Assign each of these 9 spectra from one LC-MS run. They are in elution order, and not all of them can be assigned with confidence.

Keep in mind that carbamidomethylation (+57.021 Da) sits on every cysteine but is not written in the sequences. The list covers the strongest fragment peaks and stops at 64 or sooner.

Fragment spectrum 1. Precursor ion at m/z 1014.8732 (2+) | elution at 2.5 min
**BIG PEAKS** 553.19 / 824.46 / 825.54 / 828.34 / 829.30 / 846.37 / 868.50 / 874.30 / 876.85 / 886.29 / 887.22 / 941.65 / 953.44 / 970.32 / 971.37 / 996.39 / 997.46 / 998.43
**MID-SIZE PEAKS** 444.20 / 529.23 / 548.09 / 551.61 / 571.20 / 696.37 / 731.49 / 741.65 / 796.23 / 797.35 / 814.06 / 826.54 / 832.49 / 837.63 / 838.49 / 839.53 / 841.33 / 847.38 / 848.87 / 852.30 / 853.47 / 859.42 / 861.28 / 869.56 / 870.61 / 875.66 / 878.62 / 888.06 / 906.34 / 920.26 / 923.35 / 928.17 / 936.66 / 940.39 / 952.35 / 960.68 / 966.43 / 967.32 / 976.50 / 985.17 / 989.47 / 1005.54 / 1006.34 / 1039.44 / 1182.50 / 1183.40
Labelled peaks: 529.23: y4 | 828.34: y7 | 1182.50: y10 | 876.85: y15++ | 846.37: b7 | 1005.54: parent-H2O++ | 847.38: b7 isotope
Proposed sequence: CDCSHADGCHPTTGHCR isolated at M+1
Est. probability: 75%
Other candidates: none in contention

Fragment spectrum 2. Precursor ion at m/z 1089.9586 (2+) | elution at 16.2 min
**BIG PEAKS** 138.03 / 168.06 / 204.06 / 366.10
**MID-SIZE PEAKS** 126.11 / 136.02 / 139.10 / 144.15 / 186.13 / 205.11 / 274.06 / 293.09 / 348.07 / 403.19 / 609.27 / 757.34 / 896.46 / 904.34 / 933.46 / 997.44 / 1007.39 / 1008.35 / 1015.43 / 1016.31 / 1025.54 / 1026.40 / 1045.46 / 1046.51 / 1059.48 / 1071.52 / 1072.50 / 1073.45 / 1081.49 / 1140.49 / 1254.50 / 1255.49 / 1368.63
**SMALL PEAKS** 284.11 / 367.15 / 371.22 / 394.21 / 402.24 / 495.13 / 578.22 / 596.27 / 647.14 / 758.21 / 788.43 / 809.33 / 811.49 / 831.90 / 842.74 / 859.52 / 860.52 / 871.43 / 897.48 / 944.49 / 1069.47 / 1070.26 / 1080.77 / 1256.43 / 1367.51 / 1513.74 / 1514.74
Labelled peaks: 284.11: y2 | 371.22: y3 | 609.27: y5 | 809.33: y7 | 896.46: y8 | 1025.54: y9 | 1140.49: y10 | 1255.49: y11 | 1368.63: y12 | 366.10: b3 | 495.13: b4 | 596.27: b5 | 811.49: b7 | 1007.39: y9-H2O | 348.07: b3-H2O | 578.22: b5-H2O | 136.02: immonium Y | 367.15: b3 isotope | 897.48: y8 isotope | 1008.35: y9-H2O isotope | 1256.43: y11 isotope
Proposed sequence: DSYETSQLDDQ(deam)SAETHSHK
Est. probability: 95%
Other candidates: none in contention
Error: +1.9 ppm; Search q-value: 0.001; Protein match: Osteopontin (SPP1, P10451)

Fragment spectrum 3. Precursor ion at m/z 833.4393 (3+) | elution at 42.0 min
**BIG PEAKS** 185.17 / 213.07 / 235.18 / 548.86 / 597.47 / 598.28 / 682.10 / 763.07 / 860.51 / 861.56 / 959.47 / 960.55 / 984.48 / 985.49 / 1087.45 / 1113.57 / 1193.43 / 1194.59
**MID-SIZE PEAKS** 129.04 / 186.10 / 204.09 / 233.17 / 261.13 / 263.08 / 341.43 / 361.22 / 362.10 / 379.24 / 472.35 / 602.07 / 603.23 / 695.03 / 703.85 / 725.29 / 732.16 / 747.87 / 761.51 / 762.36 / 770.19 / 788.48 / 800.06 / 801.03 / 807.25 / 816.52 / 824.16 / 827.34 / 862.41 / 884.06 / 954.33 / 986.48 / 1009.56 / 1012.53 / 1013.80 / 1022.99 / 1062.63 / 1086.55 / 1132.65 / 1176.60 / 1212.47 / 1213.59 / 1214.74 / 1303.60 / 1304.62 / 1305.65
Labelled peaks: 361.22: y3 | 603.23: y5 | 860.51: y7 | 959.47: y8 | 548.86: y9++ | 1193.43: y10 | 597.47: y10++ | 954.33: y16++ | 1022.99: y17++ | 682.10: y17+++ | 1086.55: y19++ | 800.06: y21+++ | 213.07: b2 | 1062.63: b10 | 1304.62: b12 | 770.19: b14++ | 1176.60: y10-NH3 | 816.52: y14-H2O++ | 185.17: a2 | 827.34: parent-H2O+++ | 861.56: y7 isotope | 1305.65: b12 isotope
Proposed sequence: VILGAHQEVN(deam)LEPHVQEIEVSR isolated at M+1
Est. probability: 70%
Other candidates: VILGAHQ(deam)EVNLEPHVQEIEVSR isolated at M+1 (prob. 15%)
Protein match: Plasminogen (PLG, P00747)

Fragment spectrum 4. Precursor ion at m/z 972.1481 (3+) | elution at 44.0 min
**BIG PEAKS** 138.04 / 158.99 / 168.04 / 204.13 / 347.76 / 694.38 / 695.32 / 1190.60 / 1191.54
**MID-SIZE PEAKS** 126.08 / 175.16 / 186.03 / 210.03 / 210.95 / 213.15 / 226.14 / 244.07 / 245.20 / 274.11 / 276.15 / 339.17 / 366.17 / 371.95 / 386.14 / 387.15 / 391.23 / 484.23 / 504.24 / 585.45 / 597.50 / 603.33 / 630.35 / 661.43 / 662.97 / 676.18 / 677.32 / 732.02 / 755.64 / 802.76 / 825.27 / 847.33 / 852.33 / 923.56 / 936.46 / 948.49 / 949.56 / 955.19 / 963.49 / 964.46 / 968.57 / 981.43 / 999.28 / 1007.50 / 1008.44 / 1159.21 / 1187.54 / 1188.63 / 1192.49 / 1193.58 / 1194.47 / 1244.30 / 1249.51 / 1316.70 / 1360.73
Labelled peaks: 175.16: y1 | 386.14: y3 | 694.38: y6 | 347.76: y6++ | 852.33: y8 | 981.43: y9 | 1191.54: y11 | 948.49: y26+++ | 186.03: b2 | 1007.50: b10 | 504.24: b10++ | 597.50: b11++ | 662.97: b12++ | 677.32: y6-NH3 | 168.04: b2-H2O | 158.99: immonium W | 695.32: y6 isotope | 1192.49: y11 isotope
Proposed sequence: ANGNPKPTVQWMVNGEPLQ(deam)SAPPNPNR
Est. probability: 65%
Other candidates: ANGNPKPTVQWMVN(deam)GEPLQSAPPNPNR (prob. 20%)
Protein match: Neurofascin (NFASC, O94856)

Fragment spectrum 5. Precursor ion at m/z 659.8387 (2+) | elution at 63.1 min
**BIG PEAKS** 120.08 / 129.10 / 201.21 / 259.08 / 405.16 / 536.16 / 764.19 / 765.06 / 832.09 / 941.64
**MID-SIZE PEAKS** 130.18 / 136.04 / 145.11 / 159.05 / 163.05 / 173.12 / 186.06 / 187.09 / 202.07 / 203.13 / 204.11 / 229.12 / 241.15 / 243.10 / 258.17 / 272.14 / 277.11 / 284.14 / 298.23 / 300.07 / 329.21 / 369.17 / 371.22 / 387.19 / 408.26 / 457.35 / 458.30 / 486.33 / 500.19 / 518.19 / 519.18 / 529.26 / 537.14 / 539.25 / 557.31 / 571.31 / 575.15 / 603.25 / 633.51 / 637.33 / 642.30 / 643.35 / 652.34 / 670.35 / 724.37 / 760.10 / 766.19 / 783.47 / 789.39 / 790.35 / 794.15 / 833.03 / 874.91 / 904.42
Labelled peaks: 163.05: y2 | 277.11: y4 | 405.16: y6 | 536.16: y7 | 201.21: b2 | 300.07: b3 | 387.19: b4 | 557.31: b6 | 670.35: b7 | 783.47: b8 | 259.08: y4-H2O | 518.19: y7-H2O | 369.17: b4-H2O | 539.25: b6-H2O | 652.34: b7-H2O | 173.12: a2 | 272.14: a3 | 529.26: a6 | 537.14: y7 isotope
Proposed sequence: EAVSGLLIMGAGGGS
Est. probability: 99%
Other candidates: none in contention
Error: +2.3 ppm; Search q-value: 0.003; Protein match: Amyloid beta precursor like protein 1 (APLP1, P51693)

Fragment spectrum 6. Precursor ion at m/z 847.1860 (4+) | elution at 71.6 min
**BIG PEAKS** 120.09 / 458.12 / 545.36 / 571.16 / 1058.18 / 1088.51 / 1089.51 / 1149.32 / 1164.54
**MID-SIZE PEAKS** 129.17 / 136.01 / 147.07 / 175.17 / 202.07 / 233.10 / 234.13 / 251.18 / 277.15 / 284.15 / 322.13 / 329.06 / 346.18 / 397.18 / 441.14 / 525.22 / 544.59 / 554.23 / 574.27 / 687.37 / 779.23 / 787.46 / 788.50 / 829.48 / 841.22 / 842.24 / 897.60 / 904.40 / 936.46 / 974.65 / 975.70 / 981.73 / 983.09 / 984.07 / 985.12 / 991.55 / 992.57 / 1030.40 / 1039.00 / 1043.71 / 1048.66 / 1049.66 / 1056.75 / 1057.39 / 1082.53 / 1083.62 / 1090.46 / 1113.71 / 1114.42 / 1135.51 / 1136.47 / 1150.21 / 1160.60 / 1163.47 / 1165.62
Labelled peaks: 175.17: y1 | 574.27: y5 | 687.37: y6 | 788.50: y7 | 1089.51: y10 | 545.36: y10++ | 1160.60: y11 | 904.40: y17++ | 1039.00: y19++ | 251.18: b2 | 322.13: b3 | 1057.39: b18++ | 1113.71: b19++ | 1149.32: b20++ | 233.10: b2-H2O | 936.46: b8-NH3 | 1164.54: b10-NH3 | 974.65: b17-H2O++ or y9-H2O | 120.09: immonium F | 1090.46: y10 isotope | 1165.62: b10-NH3 isotope
Proposed sequence: LHAFDQQLDLELRPDSSFLAPGFTLQ(deam)NVGR
Est. probability: 50%
Other candidates: LHAFDQQLDLELRPDSSFLAPGFTLQN(deam)VGR (prob. 30%)
Protein match: A disintegrin and metalloproteinase with thrombospondin motifs 1 (ADAMTS1, Q9UHI8)

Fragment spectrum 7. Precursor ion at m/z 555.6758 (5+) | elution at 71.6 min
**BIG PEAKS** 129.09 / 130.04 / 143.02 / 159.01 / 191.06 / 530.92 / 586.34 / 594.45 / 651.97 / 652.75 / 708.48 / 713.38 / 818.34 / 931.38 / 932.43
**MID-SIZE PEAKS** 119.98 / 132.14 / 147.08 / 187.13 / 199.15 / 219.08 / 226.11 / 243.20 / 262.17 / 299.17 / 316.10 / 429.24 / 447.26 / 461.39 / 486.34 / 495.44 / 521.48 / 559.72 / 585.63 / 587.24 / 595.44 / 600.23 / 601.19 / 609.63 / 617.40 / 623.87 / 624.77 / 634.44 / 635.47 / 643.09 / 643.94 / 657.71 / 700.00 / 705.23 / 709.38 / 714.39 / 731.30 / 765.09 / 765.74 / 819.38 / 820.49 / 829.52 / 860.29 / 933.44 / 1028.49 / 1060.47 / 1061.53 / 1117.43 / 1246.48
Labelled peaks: 147.08: y1 | 262.17: y2 | 447.26: y4 | 594.45: y5 | 731.30: y6 | 860.29: y7 | 495.44: y8++ | 1060.47: y9 | 530.92: y9++ | 651.97: y11++ | 708.48: y12++ | 765.09: y13++ | 829.52: y14++ | 219.08: b2 | 461.39: b5 | 705.23: b7 | 818.34: b8 | 931.38: b9 | 1117.43: b10 | 1246.48: b11 | 623.87: b11++ | 129.09: y1-H2O | 429.24: y4-H2O | 820.49: y14-H2O++ | 191.06: a2 | 119.98: immonium F | 159.01: immonium W | 819.38: b8 isotope | 932.43: b9 isotope | 1061.53: y9 isotope
Proposed sequence: SMGGKEDLIWELLNQAQ(deam)EHFGKDK
Est. probability: 95%
Other candidates: none in contention
Error: +1.6 ppm; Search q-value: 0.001; Protein match: Serotransferrin (TF, P02787)

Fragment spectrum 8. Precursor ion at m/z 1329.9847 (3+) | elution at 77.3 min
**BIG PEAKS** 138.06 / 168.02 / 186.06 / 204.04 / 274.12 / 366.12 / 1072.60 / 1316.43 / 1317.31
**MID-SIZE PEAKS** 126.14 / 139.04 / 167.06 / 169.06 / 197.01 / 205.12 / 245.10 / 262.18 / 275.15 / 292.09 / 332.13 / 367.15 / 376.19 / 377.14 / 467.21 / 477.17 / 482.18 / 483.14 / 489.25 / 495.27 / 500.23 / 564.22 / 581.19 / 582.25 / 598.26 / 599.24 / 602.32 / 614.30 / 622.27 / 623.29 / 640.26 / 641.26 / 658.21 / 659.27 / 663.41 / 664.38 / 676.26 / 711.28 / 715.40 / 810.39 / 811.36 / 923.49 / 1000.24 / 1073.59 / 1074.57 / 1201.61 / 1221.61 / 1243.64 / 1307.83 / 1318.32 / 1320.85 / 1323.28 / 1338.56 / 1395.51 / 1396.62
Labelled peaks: 262.18: y2 | 376.19: y3 | 489.25: y4 | 602.32: y5 | 715.40: y6 | 1072.60: y9 | 1201.61: y10 | 1395.51: y12 | 1316.43: y24++ | 676.26: b8 | 500.23: b6-H2O | 658.21: b8-H2O | 204.04: a3 | 245.10: y2-NH3 or y4++ | 1338.56: y11 or b14-H2O | 377.14: y3 isotope | 1073.59: y9 isotope | 1396.62: y12 isotope
Proposed sequence: SSGTGQGTPFSYSVPGQAN(deam)EIVLLEAGHEPMELLINDK isolated at M+1
Est. probability: 70%
Other candidates: SSGTGQGTPFSYSVPGQ(deam)ANEIVLLEAGHEPMELLINDK isolated at M+1 (prob. 15%)
Protein match: Neuronal pentraxin receptor (NPTXR, O95502)

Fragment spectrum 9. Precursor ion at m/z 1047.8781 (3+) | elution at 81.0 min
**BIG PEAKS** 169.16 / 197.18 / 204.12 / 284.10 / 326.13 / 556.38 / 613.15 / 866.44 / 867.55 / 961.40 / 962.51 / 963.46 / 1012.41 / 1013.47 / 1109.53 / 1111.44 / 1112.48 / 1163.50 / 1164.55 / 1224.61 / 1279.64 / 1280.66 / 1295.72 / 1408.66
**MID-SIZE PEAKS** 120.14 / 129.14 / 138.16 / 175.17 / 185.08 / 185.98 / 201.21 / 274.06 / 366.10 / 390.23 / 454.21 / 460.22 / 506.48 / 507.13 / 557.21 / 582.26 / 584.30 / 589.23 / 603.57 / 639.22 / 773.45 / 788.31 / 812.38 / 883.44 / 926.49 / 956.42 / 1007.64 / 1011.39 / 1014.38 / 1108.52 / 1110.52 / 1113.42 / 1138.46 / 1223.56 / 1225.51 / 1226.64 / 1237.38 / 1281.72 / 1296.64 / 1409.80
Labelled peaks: 175.17: y1 | 274.06: y2 | 460.22: y3 | 589.23: y4 | 962.51: y7 | 1109.53: y8 | 1223.56: y9 | 1280.66: y10 | 1408.66: y11 | 1279.64: y22++ | 584.30: b5 | 812.38: b7 | 883.44: b8 | 1012.41: b9 | 1111.44: b10 | 556.38: b10++ | 1224.61: b11 | 1295.72: b12 | 867.55: y14++ or b16++ | 120.14: immonium F | 963.46: y7 isotope | 1013.47: b9 isotope | 1110.52: y8 isotope | 1112.48: b10 isotope | 1225.51: b11 isotope | 1281.72: y10 isotope | 1296.64: b12 isotope
Proposed sequence: SVHPYEVAEVIALPVEQGNFPYLQ(deam)WVR
Est. probability: 90%
Other candidates: none in contention
Error: +4.9 ppm; Protein match: Protein CutA (CUTA, O60888)

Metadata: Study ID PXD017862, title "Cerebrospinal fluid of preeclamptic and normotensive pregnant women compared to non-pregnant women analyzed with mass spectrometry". Organism: Homo sapiens. The study asks whether pregnancy-related proteins in cerebrospinal fluid are associated with preeclampsia. CSF collected at spinal anesthesia from preeclamptic women, normotensive pregnant women and non-pregnant women was compared by label-free proteomics. Conditions of this sample: material: cerebrospinal fluid. The protease used was trypsin. Fragmentation: HCD; instrument: Orbitrap Fusion Lumos. Fragment masses are of low resolution, good to about 0.5 m/z.